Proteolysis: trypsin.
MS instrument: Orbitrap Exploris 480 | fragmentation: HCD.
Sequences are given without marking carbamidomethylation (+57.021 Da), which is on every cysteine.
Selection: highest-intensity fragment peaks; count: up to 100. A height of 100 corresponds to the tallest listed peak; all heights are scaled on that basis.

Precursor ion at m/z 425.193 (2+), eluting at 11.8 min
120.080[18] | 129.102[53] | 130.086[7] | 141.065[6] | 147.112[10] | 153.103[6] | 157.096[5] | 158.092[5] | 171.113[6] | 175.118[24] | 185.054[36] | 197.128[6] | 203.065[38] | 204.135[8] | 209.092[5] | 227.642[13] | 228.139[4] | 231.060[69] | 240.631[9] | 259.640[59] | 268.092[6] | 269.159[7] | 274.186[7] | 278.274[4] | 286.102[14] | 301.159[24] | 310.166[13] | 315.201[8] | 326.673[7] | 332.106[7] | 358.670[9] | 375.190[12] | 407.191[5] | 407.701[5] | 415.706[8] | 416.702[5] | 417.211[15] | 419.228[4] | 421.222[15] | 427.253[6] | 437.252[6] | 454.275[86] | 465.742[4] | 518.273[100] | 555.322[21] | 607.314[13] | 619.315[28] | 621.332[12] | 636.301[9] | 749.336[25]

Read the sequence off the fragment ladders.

Since the precursor at m/z 425.193 has charge 2+, its neutral mass is 848.371 Da.

y series, read from the C-terminus, starting from water plus a proton (19.018):
y1 175.118: +156.100 = R
y2 274.186: +99.068 = V
y3 421.222: +147.036 = M(+15.99)
y4 518.273: +97.051 = P
y5 619.315: +101.042 = T
Step from the last y ion to MH+: 230.06 = perhaps D + D

b-ion ladder, read starting at the N-terminus, from a single proton (1.007):
b2 231.060: +230.053 = perhaps D + D
b3 332.106: +101.046 = T

Partial sequence: [230.053]TPM(+15.99)VR.

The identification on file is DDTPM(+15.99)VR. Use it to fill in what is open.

The gap of 230.053 is DD, calculated 230.054.
Whole peptide: calculated 848.370 Da, measured 848.371.

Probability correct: 0.99
Matched peaks:
175.118 y1
274.186 y2
421.222 y3
518.273 y4
259.640 y4++
619.315 y5
310.166 y5++
231.060 b2
332.106 b3
158.092 y1-NH3
454.275 y4-CH4SO
227.642 y4-CH4SO++
555.322 y5-CH4SO
301.159 y5-H2O++
358.670 y6-H2O++
203.065 a2